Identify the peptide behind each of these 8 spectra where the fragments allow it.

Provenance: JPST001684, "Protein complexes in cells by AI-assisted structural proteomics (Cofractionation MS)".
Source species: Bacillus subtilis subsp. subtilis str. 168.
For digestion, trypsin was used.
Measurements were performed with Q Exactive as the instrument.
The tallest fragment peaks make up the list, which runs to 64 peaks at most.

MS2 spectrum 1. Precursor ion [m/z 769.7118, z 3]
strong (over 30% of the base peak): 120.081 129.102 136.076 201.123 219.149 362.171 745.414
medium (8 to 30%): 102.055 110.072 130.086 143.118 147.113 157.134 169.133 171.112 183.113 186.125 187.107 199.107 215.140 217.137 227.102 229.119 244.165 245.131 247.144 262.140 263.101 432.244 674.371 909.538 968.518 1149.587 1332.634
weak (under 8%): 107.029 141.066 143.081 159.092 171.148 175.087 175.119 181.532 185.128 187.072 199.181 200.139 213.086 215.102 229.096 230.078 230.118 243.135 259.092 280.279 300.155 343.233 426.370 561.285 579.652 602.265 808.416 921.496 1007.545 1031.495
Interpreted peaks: imm(E) = 102.055; imm(F) = 120.081; y1-H2O = 129.102; y1-NH3 = 130.086; int. GI-CO = 143.118; y1 = 147.113; int. IA-CO = 157.134; int. GI = 171.112; int. IA = 185.128; int. GK = 186.125; int. EG = 187.072; int. DV-CO = 187.107; int. VE-CO = 201.123; int. DV = 215.102; int. EI-CO = 215.140; a2 = 219.149; int. VE = 229.119; int. EI = 243.135; b2 = 247.144; int. EE = 259.092; y2 = 262.140; int. FD = 263.101; int. LEG = 300.155; b3 = 362.171; y4 = 432.244; y5 = 561.285; y6 = 674.371; y7 = 745.414
Best match: VFDVEEAGKTDEEIALEGIDK - 90%
Monoisotopic mass: 2306.1166 Da
Error: -1.3 ppm
Matched intensity: 68%
Neutral mass: 2306.114 Da

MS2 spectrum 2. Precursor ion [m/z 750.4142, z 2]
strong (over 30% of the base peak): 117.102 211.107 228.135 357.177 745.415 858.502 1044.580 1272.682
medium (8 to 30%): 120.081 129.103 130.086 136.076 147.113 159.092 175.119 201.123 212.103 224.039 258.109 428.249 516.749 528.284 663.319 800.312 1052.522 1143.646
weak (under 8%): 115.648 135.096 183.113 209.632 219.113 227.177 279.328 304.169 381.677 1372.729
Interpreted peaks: imm(W) = 159.092; y1 = 175.119; int. LS-H2O = 183.113; int. LS = 201.123; b2-NH3 = 211.107; b2 = 228.135; int. QE = 258.109; b3 = 357.177; y4-NH3 = 528.284; y6 = 745.415; y7 = 858.502; y8 = 1044.580; y9 = 1143.646; y10 = 1272.682
Best match: VQEVWLSIQLER - 99%
Monoisotopic mass: 1498.8144 Da
Error: -0.4 ppm
Matched intensity: 70%
Neutral mass: 1498.814 Da

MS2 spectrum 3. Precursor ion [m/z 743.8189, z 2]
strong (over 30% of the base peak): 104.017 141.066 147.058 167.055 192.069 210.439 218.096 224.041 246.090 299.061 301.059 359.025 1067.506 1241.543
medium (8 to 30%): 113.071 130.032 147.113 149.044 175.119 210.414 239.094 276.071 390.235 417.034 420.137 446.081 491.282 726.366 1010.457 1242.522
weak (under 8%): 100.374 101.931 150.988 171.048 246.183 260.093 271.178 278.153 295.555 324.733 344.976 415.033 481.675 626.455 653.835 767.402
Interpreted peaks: a1 = 147.058; y1 = 147.113; a2 = 218.096; b2 = 246.090; y2 = 246.183; y4 = 390.235; b3 = 420.137; y5 = 491.282; y7 = 767.402; y10 = 1067.506; y11 = 1241.543
Best match: C[+71.0371]AC[+71.0371]GNEFETGSVK - 90%
Neutral mass: 1485.623 Da

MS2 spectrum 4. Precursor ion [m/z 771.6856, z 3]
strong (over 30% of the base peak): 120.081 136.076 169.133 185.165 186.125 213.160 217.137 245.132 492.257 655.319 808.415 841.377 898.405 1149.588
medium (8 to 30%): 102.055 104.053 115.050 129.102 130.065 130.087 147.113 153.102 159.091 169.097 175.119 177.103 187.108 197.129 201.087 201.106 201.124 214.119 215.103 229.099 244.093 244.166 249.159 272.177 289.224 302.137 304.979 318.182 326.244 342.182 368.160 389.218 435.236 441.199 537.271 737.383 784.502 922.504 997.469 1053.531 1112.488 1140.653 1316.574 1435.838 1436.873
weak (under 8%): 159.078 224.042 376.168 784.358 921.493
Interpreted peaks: imm(E) = 102.055; imm(Y) = 136.076; imm(W) = 159.091; y1 = 175.119; int. VGG = 214.119; int. GGE = 244.093; a2 = 272.177; y3 = 435.236; y8-NH3++ = 441.199; y4 = 492.257; y5 = 655.319; y6 = 784.358; y7 = 841.377; y8 = 898.405; y9 = 997.469; y10 = 1112.488; b11 = 1316.574
Best match: WLGIDWDESVDVGGEYGPYR - 90%
Monoisotopic mass: 2312.0386 Da
Error: -1.6 ppm
Matched intensity: 30%
Neutral mass: 2312.035 Da

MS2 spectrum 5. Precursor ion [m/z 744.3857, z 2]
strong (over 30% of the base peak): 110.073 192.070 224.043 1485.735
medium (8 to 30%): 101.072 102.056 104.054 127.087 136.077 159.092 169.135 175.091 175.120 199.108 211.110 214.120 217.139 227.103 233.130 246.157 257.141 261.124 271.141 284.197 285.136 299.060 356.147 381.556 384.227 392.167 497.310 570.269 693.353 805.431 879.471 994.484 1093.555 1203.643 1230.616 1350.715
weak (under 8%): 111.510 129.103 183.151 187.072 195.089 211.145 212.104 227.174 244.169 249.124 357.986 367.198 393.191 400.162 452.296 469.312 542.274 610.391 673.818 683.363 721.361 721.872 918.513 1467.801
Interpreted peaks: imm(H) = 110.073; y1 = 175.120; y2 = 246.157; a2 = 257.141; b2 = 285.136; b3 = 400.162; a5 = 542.274; b5 = 570.269; y7 = 805.431; y8 = 918.513; y11 = 1203.643; y12 = 1350.715
Best match: HFDGLISPIFDAR - 99%
Monoisotopic mass: 1486.7569 Da
Error: -0.0 ppm
Matched intensity: 18%
Neutral mass: 1486.757 Da

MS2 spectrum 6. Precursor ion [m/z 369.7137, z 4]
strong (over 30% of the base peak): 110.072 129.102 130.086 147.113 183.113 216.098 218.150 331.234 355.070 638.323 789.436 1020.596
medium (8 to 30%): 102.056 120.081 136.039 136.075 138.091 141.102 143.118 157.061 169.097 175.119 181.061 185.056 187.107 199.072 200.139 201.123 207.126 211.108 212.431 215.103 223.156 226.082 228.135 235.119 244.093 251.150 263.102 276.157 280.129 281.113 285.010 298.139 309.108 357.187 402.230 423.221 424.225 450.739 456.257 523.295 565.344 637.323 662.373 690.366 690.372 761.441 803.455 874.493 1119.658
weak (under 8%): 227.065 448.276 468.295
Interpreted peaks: imm(E) = 102.056; imm(H) = 110.072; y1-H2O = 129.102; y1-NH3 = 130.086; y1 = 147.113; a2 = 200.139; y2-NH3 = 201.123; b2-NH3 = 211.108; y2 = 218.150; b2 = 228.135; y3 = 331.234; int. AER = 357.187; int. VAER = 456.257; y4 = 468.295; y5 = 565.344; y9 = 1020.596; y10 = 1119.658
Best match: INEVAERVPHLAK - 99%
Monoisotopic mass: 1474.8256 Da
Error: +0.1 ppm
Matched intensity: 42%
Neutral mass: 1474.826 Da

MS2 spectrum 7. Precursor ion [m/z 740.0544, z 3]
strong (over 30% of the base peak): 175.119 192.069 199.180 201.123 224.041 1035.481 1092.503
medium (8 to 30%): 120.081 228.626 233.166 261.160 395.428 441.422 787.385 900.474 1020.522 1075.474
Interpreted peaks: y1 = 175.119; b2 = 201.123; b8 = 787.385; b9 = 900.474; y9 = 1035.481; y10-NH3 = 1075.474; y10 = 1092.503
Best match: ISANSQSVLLIGNTNDTIMAR - 90%
Monoisotopic mass: 2217.1423 Da
Error: -0.4 ppm
Matched intensity: 45%
Neutral mass: 2217.141 Da

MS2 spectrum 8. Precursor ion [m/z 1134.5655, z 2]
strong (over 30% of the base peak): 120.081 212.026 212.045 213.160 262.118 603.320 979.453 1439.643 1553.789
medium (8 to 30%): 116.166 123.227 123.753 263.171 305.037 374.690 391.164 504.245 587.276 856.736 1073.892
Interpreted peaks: imm(F) = 120.081; b2 = 213.160; int. FNE = 391.164; int. FNEI = 504.245; b5 = 603.320; y8 = 979.453; y12 = 1439.643
Best match: LVFNEILPESFPYMNEPTK - 60%
Neutral mass: 2267.116 Da